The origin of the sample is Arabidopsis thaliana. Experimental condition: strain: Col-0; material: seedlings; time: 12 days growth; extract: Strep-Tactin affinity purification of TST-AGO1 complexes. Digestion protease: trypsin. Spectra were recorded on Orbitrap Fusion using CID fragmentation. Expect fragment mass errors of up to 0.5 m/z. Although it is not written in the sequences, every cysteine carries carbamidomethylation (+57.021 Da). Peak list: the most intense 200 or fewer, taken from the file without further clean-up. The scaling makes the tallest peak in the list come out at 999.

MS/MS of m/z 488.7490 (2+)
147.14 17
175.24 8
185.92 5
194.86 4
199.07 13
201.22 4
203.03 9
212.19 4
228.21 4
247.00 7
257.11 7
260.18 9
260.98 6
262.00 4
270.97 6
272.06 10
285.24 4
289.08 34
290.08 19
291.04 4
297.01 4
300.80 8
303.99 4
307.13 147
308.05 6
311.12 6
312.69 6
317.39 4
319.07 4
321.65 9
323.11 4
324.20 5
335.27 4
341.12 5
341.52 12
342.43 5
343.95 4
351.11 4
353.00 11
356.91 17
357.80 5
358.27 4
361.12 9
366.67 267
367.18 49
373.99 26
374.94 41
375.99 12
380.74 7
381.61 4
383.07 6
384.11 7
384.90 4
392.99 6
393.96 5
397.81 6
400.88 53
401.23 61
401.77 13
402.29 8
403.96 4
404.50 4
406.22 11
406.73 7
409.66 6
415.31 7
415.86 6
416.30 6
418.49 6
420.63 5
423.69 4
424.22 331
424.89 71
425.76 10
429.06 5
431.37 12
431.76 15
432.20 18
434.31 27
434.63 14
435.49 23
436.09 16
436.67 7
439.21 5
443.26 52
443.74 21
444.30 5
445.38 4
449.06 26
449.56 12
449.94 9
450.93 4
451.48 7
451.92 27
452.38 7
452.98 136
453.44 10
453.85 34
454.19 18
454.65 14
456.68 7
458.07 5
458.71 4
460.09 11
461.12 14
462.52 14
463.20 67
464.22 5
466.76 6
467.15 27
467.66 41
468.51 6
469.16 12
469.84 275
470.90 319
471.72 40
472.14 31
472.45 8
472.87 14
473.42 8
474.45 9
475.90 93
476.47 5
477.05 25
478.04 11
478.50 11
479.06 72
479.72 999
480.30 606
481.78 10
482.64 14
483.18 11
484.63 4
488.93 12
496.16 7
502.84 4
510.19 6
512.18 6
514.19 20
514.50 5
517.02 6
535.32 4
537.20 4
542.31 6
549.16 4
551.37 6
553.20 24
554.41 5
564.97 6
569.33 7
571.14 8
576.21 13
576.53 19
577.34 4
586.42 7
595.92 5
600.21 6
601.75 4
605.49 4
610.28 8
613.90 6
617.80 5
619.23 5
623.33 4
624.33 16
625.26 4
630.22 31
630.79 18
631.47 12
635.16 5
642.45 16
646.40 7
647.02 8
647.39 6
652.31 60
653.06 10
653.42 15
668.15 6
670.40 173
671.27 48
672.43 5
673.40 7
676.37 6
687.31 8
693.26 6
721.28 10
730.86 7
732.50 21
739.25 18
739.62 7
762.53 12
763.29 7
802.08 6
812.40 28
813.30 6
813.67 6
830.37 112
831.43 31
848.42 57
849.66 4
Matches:
* EDRIGVCK, probability 99%
Molecular formula: C39H69N13O14S; Precursor error: +2.7 ppm; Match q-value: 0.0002; Precursor neutral mass: 975.483 Da; Residues whose order the peaks leave open: G5-V6
Annotated peaks:
  479.72 parent-18^2
  424.22 y7^2
  366.67 y6^2
  670.40 b6
  307.13 y2
  830.37 b7
  463.20 y4
  401.23 b3
  652.31 b6-18
  671.27 b6 iso1
  289.08 y2-18
  831.43 b7 iso1
  812.40 b7-18
  553.20 b5-18
  732.50 y6
  514.19 b4
  813.30 b7-18 iso1
  464.22 y4 iso1